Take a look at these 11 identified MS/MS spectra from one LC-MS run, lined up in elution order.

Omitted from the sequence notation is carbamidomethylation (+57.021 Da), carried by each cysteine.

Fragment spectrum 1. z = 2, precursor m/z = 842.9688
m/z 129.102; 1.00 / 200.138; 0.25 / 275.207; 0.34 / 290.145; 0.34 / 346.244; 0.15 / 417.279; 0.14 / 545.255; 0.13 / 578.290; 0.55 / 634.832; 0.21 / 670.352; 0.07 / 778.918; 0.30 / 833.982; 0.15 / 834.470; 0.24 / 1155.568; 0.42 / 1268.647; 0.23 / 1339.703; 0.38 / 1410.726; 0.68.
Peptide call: TGRNPSTGAAIEIAAKK, probability 90%
Molecular formula: C71H125N23O24
Calculated mass: 1683.9268 Da
Error: -2.2 ppm
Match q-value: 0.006
Observed mass: 1683.923 Da
Fragment matches: 275.207 [y2], 346.244 [y3], 417.279 [y4], 1155.568 [b12], 578.290 [b12(2+)], 1268.647 [b13], 634.832 [b13(2+)], 1339.703 [b14], 670.352 [b14(2+)], 1410.726 [b15], 129.102 [y1-H2O], 200.138 [int. AK]

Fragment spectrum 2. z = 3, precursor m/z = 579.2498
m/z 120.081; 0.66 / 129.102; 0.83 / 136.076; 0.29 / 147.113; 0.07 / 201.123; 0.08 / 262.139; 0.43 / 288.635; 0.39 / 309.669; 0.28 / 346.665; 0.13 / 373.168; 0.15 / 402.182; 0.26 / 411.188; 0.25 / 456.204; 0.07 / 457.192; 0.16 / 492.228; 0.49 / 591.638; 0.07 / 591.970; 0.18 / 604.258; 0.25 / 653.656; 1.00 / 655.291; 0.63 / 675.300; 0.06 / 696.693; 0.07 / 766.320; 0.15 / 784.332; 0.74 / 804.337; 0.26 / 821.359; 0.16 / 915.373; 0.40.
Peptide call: QHHAFAEMEYTEDK, probability 99%
Molecular formula: C75H106N20O26S
Calculated mass: 1734.7308 Da
Error: -1.8 ppm
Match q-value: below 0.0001
Observed mass: 1734.728 Da
Fragment matches: 147.113 [y1], 262.139 [y2], 492.228 [y4], 655.291 [y5], 784.332 [y6], 915.373 [y7], 804.337 [y13(2+)], 346.665 [b6(2+)], 821.359 [b7], 411.188 [b7(2+)], 129.102 [y1-H2O], 373.168 [y3-H2O], 766.320 [y6-H2O], 456.204 [b4-H2O], 457.192 [b4-NH3], 604.258 [b5-NH3], 675.300 [b6-NH3], 402.182 [b7-H2O(2+)], 120.081 [immonium F], 136.076 [immonium Y]

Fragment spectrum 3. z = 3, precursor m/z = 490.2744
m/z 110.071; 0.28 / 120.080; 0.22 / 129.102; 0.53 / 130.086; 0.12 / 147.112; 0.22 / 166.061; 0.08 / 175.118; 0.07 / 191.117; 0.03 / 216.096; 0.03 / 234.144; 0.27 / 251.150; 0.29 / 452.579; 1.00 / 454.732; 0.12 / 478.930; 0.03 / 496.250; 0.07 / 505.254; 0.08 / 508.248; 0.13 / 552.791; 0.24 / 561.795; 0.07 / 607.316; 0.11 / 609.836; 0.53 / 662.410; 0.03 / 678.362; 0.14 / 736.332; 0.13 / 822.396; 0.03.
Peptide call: LHGRDEVTLTLSK, probability 99%
Molecular formula: C63H109N19O21
Calculated mass: 1467.8045 Da
Error: -2.2 ppm
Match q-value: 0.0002
Observed mass: 1467.801 Da
Fragment matches: 147.112 [y1], 234.144 [y2], 662.410 [y6], 609.836 [y11(2+)], 678.362 [y12(2+)], 452.579 [y12(3+)], 251.150 [b2], 454.732 [b8(2+)], 561.795 [b10(2+)], 129.102 [y1-H2O], 130.086 [y1-NH3], 552.791 [b10-H2O(2+)], 110.071 [immonium H]

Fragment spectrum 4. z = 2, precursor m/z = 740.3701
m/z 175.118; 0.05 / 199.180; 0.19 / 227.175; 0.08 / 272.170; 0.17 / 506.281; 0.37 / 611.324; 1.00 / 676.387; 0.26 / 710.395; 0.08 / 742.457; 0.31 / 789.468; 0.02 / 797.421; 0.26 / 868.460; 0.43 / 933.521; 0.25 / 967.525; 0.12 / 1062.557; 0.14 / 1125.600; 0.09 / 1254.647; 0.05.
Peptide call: MGTQEGSIGLPHPR, probability 99%
Molecular formula: C62H102N20O20S
Calculated mass: 1478.7300 Da
Error: -2.9 ppm
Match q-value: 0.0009
Observed mass: 1478.726 Da
Fragment matches: 175.118 [y1], 272.170 [y2], 506.281 [y4], 676.387 [y6], 789.468 [y7], 933.521 [y9], 1062.557 [y10]
Likely also present: LIEGTVASVPPQGGR, 2+, precursor 740.91. Ions: 227.175 [b2], 611.324 [y6], 710.395 [y7], 797.421 [y8], 868.460 [y9], 967.525 [y10], 1125.600 [y12]

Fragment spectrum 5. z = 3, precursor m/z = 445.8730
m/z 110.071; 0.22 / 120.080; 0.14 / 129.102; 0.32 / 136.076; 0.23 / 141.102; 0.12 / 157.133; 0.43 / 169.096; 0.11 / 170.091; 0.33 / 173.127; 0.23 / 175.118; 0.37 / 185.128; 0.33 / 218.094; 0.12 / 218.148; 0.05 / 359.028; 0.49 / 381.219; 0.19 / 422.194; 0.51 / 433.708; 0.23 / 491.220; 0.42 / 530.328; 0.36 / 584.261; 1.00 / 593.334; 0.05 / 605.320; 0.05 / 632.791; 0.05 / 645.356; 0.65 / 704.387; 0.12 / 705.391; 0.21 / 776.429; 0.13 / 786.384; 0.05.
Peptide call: APWDFDRDSAR, probability 99%
Molecular formula: C58H82N18O19
Calculated mass: 1334.6004 Da
Error: -2.4 ppm
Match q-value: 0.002
Observed mass: 1334.597 Da
Fragment matches: 175.118 [y1], 433.708 [y7(2+)], 491.220 [y8(2+)], 584.261 [y9(2+)], 632.791 [y10(2+)], 422.194 [y10(3+)], 169.096 [b2], 141.102 [a2], 120.080 [immonium F]

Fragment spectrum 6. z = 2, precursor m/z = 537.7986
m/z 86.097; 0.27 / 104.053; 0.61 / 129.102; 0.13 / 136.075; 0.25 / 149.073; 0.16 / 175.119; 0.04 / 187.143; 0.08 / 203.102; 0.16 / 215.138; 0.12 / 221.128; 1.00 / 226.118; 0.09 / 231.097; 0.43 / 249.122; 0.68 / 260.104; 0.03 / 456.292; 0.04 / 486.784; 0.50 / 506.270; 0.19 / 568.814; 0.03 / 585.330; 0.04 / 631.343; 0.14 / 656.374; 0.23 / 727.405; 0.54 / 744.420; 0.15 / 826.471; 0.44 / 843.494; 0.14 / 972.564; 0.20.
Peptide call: TFVAAELAPR, probability 99%
Molecular formula: C49H79N13O14
Calculated mass: 1073.5869 Da
Error: -4.0 ppm
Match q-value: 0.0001
Observed mass: 1073.583 Da
Fragment matches: 175.119 [y1], 456.292 [y4], 585.330 [y5], 656.374 [y6], 727.405 [y7], 826.471 [y8], 249.122 [b2], 221.128 [a2], 86.097 [immonium L/I]

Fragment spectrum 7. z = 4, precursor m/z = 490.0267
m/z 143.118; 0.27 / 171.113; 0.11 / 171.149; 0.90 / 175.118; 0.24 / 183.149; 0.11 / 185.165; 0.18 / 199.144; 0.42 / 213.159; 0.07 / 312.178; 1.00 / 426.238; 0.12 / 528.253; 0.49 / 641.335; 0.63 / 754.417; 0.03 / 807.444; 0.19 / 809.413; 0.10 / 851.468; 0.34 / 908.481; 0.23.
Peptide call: VVVLELHSTQPLITDHR, probability 90%
Molecular formula: C87H145N25O26
Calculated mass: 1956.0793 Da
Error: -0.8 ppm
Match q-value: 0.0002
Observed mass: 1956.078 Da
Fragment matches: 175.118 [y1], 312.178 [y2], 528.253 [y4], 641.335 [y5], 754.417 [y6], 851.468 [y7], 426.238 [y7(2+)], 199.144 [b2], 171.149 [a2], 185.165 [int. VL-CO], 213.159 [int. VL]

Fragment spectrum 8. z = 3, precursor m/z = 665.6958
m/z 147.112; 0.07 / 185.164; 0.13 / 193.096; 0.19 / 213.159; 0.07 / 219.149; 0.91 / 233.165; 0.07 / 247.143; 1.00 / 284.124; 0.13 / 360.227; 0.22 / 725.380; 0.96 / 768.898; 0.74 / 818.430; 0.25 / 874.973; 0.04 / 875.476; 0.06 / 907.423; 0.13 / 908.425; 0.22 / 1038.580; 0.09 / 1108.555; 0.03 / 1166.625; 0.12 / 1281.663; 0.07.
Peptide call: VFIVSPADGATVDKTFTVK, probability 90%
Molecular formula: C92H147N21O28
Calculated mass: 1994.0724 Da
Error: -3.4 ppm
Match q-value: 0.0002
Observed mass: 1994.066 Da
Fragment matches: 147.112 [y1], 1038.580 [y9], 1281.663 [y12], 725.380 [y14(2+)], 768.898 [y15(2+)], 818.430 [y16(2+)], 874.973 [y17(2+)], 247.143 [b2], 360.227 [b3], 219.149 [a2], 185.164 [int. IV-CO], 213.159 [int. IV], 284.124 [int. PAD], 875.476 [y17(2+) M+1]

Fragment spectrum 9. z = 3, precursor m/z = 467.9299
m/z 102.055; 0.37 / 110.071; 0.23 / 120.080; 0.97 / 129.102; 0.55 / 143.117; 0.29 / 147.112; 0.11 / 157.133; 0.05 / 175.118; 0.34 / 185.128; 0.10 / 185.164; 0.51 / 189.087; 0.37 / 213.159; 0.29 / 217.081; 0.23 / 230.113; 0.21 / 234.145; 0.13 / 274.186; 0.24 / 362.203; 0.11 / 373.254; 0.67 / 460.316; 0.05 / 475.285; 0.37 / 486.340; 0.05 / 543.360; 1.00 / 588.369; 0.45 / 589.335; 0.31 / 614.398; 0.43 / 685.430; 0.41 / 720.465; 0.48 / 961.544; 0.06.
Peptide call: LAAAGMEAVLLQSK, probability 90%
Molecular formula: C61H108N16O19S
Calculated mass: 1400.7697 Da
Error: -1.3 ppm
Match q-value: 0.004
Observed mass: 1400.768 Da
Fragment matches: 147.112 [y1], 234.145 [y2], 362.203 [y3], 475.285 [y4], 588.369 [y5], 185.128 [b2], 129.102 [y1-H2O], 157.133 [a2], 102.055 [immonium E]
Likely also present: VLTQFEAAGLVVR, 3+, precursor 468.27. Ions: 175.118 [y1], 213.159 [b2], 274.186 [y2], 373.254 [y3], 486.340 [y4], 543.360 [y5], 589.335 [b5], 614.398 [y6], 685.430 [y7], 961.544 [y9]

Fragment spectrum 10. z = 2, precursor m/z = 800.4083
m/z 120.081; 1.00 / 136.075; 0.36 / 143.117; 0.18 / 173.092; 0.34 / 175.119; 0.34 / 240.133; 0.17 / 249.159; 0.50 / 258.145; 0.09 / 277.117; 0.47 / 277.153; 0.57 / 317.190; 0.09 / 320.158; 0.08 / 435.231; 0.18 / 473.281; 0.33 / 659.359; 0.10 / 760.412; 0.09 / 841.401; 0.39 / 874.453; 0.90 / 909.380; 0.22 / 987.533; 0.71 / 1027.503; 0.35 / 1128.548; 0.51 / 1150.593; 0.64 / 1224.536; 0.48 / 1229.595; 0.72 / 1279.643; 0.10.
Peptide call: GISITTSVMQFPYR, probability 99%
Molecular formula: C72H114N18O21S
Calculated mass: 1598.8127 Da
Error: -6.6 ppm
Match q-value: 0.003
Observed mass: 1598.802 Da
Fragment matches: 175.119 [y1], 435.231 [y3], 841.401 [y6], 1027.503 [y8], 1128.548 [y9], 1229.595 [y10], 258.145 [b3], 240.133 [b3-H2O], 143.117 [a2], 120.081 [immonium F], 136.075 [immonium Y]

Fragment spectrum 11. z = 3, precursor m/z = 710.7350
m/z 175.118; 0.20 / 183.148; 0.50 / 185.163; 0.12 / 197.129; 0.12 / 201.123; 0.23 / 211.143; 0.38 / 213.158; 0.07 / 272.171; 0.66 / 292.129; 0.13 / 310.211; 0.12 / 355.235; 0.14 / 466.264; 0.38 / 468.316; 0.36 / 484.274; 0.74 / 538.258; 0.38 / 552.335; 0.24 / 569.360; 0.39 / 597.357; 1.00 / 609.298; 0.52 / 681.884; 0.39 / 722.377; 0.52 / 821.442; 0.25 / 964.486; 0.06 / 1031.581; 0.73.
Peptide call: YQVAGLSLPGLPIVLAGYNGK, probability 90%
Molecular formula: C100H160N24O27
Calculated mass: 2129.1885 Da
Error: -2.5 ppm
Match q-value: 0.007
Observed mass: 2129.183 Da
Fragment matches: 538.258 [y5], 609.298 [y6], 722.377 [y7], 821.442 [y8], 1031.581 [y10], 292.129 [b2], 310.211 [int. PIV]

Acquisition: Species of origin: Pseudomonas putida KT2440. Recorded for this sample: strain: PaW85 (KT2440 isogenic); material: whole cells; genotype: rluA deletion; medium: M9 glucose + casamino acids; time: mid-log phase. The peptides result from digestion with trypsin. MS/MS acquired on LTQ Orbitrap XL.